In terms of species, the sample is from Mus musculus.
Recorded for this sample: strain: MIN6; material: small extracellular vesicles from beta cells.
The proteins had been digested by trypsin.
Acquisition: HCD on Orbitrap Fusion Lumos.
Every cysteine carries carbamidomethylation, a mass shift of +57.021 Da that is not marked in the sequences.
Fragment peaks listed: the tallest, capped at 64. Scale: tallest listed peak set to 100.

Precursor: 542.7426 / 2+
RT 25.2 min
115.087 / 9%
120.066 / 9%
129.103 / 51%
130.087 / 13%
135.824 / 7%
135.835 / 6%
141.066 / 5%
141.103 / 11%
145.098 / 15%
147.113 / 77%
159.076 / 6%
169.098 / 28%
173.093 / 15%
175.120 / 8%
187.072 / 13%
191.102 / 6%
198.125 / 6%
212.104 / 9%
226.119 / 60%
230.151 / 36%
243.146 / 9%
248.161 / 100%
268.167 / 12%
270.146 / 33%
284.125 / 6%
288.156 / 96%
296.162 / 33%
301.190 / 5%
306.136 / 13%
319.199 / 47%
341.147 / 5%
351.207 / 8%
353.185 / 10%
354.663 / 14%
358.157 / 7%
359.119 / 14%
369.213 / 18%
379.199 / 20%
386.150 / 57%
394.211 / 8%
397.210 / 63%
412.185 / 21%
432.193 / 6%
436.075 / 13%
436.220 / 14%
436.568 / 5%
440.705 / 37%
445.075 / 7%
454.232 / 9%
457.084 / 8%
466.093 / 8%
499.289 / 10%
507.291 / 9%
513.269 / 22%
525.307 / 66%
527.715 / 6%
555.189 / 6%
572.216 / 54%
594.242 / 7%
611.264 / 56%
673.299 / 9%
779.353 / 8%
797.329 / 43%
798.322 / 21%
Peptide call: ADPQCPQPAT
Confidence in the match: 0.99
PTMs: only the fixed ones
Chemical formula: C44H69N13O17S
Calculated monoisotopic mass: 1083.4655 Da
Intensity explained: 33%
Bonds covered: 7 of 9
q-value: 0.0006
Termini: one end was not made by the enzyme
Residues whose order the peaks leave open: A1-D2, P6-Q7
What each peak is: [(120.066, "y_1"), (159.076, "a_2"), (173.093, "y_2-H2O"), (187.072, "b_2"), (191.102, "y_2"), (270.146, "y_3-H2O"), (284.125, "b_3"), (288.156, "y_3"), (341.147, "int DPQ"), (386.150, "int PQC"), (394.211, "int PQPA"), (412.185, "b_4"), (513.269, "y_5"), (555.189, "b_5-NH3"), (572.216, "b_5"), (611.264, "int PQCPQ"), (673.299, "y_6"), (797.329, "b_7")]